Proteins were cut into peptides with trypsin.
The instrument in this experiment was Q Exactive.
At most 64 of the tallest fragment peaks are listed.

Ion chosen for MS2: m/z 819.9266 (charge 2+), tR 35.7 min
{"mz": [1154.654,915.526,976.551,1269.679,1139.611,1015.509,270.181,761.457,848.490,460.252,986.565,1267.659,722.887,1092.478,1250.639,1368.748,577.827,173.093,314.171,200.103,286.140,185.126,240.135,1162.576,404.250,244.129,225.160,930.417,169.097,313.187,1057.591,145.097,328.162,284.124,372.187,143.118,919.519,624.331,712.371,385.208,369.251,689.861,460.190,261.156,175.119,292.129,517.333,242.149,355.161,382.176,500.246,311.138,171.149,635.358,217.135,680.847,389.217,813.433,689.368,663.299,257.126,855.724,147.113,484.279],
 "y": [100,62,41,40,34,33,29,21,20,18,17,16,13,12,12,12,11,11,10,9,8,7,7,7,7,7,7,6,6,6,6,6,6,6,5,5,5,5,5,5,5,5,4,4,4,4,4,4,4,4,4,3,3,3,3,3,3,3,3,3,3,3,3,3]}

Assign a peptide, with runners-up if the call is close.
TAAQQYGASPFLSGLK, probability 99%

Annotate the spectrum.
976.55 (y(10)+) | 1139.61 (y(11)+) | 761.46 (y(7)+) | 848.49 (y(8)+) | 1267.66 (y(12)+) | 1250.64 (y(12)-NH3+) | 173.09 (b(2)+) | 404.25 (y(4)+) | 244.13 (b(3)+) | 145.10 (a(2)+) | 328.16 (int AQQ) | 372.19 (b(4)+) | 919.52 (y(9)+) | 689.86 (y(13)-NH3++) | 292.13 (int YGA) | 517.33 (y(5)+) | 355.16 (b(4)-NH3+) | 500.25 (b(5)+) | 689.37 (y(13)-H2O++) | 663.30 (b(6)+) | 147.11 (y(1)+)

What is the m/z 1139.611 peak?
The peak at m/z 1139.611 belongs to y(11)+, i.e. the last 11 residues (YGASPFLSGLK), charge 1+.